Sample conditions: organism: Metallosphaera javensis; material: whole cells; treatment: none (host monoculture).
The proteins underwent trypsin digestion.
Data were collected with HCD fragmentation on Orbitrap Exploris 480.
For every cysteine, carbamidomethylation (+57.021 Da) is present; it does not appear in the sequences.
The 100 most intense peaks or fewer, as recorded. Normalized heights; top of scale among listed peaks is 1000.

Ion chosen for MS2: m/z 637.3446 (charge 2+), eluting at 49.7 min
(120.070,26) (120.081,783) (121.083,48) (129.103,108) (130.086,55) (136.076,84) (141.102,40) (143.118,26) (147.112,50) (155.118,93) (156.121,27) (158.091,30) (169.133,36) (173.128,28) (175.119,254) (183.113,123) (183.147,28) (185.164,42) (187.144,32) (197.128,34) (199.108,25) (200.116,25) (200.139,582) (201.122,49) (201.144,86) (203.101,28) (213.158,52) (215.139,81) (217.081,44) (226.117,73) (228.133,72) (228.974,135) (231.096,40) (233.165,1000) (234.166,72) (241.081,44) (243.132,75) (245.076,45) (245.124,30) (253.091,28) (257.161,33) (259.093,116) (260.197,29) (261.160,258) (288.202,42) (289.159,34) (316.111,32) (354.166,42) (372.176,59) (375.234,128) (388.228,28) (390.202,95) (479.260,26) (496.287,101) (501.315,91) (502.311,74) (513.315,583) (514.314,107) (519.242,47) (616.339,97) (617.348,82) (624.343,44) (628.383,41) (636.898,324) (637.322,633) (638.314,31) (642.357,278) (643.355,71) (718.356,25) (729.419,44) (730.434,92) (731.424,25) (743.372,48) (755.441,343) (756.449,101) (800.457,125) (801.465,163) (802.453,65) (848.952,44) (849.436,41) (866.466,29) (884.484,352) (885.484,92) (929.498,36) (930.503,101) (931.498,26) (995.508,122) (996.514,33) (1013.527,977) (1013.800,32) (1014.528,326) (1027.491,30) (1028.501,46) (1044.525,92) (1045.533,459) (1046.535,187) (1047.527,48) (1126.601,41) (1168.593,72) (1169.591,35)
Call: FIEEIEPQIR - 99%
Theoretical neutral mass: 1272.6714 Da
Mass error: +2.5 ppm
Explained intensity: 55%
Bonds covered: 8 of 9
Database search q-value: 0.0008
Observed mass: 1272.675 Da
Order taken from the database: P7-Q8
Peaks accounted for: 233.165 (a2) | 1013.527 (y8) | 120.081 (immonium F) | 513.315 (y4) | 884.484 (y7) | 755.441 (y6) | 1014.528 (y8 isotope) | 642.357 (y5) | 261.160 (b2) | 175.119 (y1) | 995.508 (y8-H2O) | 259.093 (int. EE) | 514.314 (y4 isotope) | 496.287 (y4-NH3) | 756.449 (y6 isotope) | 390.202 (b3) | 885.484 (y7 isotope) | 215.139 (int. IE-CO) | 243.132 (int. IE) | 226.117 (int. PQ) | 234.166 (a2 isotope) | 643.355 (y5 isotope) | 372.176 (int. IEE) | 121.083 (immonium F isotope) | 519.242 (b4) | 241.081 (int. EE-H2O) | 624.343 (y5-H2O) | 288.202 (y2) | 354.166 (int. IEE-H2O) | 1126.601 (y9) | 231.096 (int. EE-CO) | 996.514 (y8-H2O isotope) | 158.091 (y1-NH3) | 866.466 (y7-H2O)